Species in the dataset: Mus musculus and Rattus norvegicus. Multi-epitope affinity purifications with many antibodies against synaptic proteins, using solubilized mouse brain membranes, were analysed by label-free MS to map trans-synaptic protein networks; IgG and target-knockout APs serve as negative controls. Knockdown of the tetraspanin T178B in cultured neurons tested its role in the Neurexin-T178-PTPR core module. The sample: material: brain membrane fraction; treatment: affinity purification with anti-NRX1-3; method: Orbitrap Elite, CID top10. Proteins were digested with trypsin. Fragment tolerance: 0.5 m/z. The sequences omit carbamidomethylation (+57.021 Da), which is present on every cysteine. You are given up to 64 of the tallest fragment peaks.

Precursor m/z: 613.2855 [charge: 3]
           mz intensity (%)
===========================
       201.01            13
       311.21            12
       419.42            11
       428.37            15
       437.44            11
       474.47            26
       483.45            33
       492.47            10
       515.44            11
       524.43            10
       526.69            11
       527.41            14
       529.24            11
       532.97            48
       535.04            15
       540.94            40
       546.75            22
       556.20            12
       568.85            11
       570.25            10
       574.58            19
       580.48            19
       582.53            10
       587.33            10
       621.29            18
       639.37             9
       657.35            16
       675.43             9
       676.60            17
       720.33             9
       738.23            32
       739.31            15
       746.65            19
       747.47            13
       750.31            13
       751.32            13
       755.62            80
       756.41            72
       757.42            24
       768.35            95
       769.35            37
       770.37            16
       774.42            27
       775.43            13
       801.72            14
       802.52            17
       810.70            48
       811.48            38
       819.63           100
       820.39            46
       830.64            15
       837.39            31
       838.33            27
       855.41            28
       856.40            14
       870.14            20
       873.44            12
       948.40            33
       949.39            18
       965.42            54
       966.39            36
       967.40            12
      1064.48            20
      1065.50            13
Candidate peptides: not identified
Neutral mass: 1836.835 Da